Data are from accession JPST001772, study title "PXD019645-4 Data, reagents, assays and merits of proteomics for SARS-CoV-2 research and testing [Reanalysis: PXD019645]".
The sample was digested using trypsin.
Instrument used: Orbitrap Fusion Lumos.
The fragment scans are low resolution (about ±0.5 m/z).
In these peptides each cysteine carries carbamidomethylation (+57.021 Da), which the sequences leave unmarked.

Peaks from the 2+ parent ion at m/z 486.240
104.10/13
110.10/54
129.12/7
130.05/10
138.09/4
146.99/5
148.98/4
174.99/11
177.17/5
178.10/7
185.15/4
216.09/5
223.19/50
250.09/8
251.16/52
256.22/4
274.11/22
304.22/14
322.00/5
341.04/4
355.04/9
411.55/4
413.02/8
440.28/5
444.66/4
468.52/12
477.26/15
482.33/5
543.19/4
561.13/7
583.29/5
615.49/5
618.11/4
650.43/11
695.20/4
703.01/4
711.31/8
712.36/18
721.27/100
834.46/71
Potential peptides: {"HLACSEVR": "99%"}
Mods: only the fixed ones
Calculated monoisotopic mass: 970.4654 Da
Cleavages seen: 6 of 7
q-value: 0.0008
Measured neutral mass: 970.465 Da
Annotation: y6 = 721.27, y7 = 834.46, b2 = 251.16, a2 = 223.19, y2 = 274.11, precursor-H2O++ = 477.26, b3-H2O = 304.22, y5 = 650.43, y1 = 174.99, b4 = 482.33, b3 = 322.00, y2-H2O = 256.22